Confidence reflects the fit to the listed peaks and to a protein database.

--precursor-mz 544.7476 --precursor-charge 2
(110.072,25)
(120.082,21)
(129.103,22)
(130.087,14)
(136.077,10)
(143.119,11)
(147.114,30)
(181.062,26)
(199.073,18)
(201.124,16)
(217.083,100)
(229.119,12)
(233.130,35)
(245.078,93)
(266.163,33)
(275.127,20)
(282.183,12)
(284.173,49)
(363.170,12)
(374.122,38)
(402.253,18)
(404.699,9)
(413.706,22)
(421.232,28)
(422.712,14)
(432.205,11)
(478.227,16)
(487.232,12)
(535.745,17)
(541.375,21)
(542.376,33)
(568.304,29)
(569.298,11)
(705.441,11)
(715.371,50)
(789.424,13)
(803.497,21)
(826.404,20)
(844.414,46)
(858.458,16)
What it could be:
1. DEEFFHHK	0.99
Mods: none | Calculated monoisotopic mass: 1087.4723 Da | Mass error: +7.7 ppm | Matched intensity: 70% | Bonds covered: 7 of 7 | Order taken from the database: none
Labelled peaks:
| m/z | ion |
|---|---|
| 110.072 | Imm-H |
| 120.082 | Imm-F |
| 129.103 | y(1)-H2O |
| 130.087 | y(1)-NH3 |
| 147.114 | y(1) |
| 217.083 | a(2) |
| 245.078 | b(2) |
| 266.163 | y(2)-H2O |
| 275.127 | int(HH) |
| 284.173 | y(2) |
| 374.122 | b(3) |
| 413.706 | y(6)-H2O++ |
| 421.232 | y(3) |
| 422.712 | y(6)++ |
| 432.205 | int(FFH) |
| 478.227 | y(7)-H2O++ |
| 487.232 | y(7)++ |
| 535.745 | precursor-H2O++ |
| 568.304 | y(4) |
| 715.371 | y(5) |
| 826.404 | y(6)-H2O |
| 844.414 | y(6) |

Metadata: Sample source (organism): Homo sapiens. Precursor fragmentation: HCD.